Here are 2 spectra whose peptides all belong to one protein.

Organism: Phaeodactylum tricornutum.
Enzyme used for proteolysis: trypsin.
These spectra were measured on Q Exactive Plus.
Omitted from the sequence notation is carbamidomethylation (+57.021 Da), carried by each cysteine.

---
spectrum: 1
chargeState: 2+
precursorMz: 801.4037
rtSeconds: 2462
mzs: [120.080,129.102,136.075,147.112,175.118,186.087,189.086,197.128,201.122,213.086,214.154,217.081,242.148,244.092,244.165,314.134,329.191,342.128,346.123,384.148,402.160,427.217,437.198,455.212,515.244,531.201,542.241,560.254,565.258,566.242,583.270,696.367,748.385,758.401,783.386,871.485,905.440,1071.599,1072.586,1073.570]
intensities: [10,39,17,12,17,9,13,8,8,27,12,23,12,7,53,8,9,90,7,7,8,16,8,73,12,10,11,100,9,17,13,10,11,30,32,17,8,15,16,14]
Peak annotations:
129.102 y1-H2O
147.112 y1
189.086 a2
217.081 b2
244.165 y2
346.123 b3
402.160 int ENAS
427.217 int TDIP
531.201 b5
758.401 y7
871.485 y8
1071.599 y10
Sequence: SEENASLIGQTDIPK (99%)

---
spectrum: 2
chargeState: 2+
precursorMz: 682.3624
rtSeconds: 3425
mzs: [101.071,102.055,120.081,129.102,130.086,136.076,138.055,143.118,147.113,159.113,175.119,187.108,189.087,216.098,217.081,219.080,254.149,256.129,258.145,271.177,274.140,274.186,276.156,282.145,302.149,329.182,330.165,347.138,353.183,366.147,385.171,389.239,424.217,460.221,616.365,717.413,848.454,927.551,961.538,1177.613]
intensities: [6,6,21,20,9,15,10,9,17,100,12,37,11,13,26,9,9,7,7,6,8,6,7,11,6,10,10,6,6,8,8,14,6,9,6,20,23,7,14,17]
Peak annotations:
102.055 Imm-E
129.102 y1-H2O
130.086 y1-NH3
147.113 y1
159.113 a2
187.108 b2
189.087 int SE-CO
216.098 int TN
217.081 int SE
256.129 b3-H2O
258.145 y2-H2O
274.140 b3
276.156 y2
329.182 int TNI
330.165 int SEL
347.138 int MTN
385.171 b4-H2O
389.239 y3
460.221 int LMTN
616.365 y5
717.413 y6
848.454 y7
961.538 y8
1177.613 y10
Sequence: SVSELMTNIIEK (99%)

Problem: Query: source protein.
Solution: Uncharacterized protein (PTTT1_LOCUS12891, A0A8J9S1Z5).

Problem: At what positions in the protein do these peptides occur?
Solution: SEENASLIGQTDIPK (221-235), SVSELMTNIIEK (324-335).

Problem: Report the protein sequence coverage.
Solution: 5% coverage, from 27 of 537 residues.